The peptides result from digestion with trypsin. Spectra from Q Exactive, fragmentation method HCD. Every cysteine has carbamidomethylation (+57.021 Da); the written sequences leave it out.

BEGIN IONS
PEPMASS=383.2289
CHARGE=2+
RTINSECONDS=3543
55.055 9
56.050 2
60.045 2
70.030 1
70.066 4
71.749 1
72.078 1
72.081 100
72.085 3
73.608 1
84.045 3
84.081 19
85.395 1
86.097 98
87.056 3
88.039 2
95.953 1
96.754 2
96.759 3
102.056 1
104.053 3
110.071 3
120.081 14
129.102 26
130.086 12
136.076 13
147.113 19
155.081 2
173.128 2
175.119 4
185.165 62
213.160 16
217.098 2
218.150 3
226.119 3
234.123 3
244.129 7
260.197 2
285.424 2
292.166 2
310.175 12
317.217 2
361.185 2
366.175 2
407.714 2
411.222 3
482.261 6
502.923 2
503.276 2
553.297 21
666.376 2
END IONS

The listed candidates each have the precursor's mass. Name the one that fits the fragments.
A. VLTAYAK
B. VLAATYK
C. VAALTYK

B
Matches among the b and y ions: 5 for A, 7 for B and 4 for C.

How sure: 99%
What each peak is: 147.11 (y_1) | 310.18 (y_2) | 411.22 (y_3) | 482.26 (y_4) | 553.30 (y_5) | 666.38 (y_6) | 213.16 (b_2) | 129.10 (y_1-H2O) | 130.09 (y_1-NH3) | 292.17 (y_2-H2O) | 185.17 (a_2) | 226.12 (internal AAT-H2O) | 244.13 (internal AAT) | 72.08 (Imm-V) | 84.08 (Imm-K-NH3) | 86.10 (Imm-L/I) | 136.08 (Imm-Y)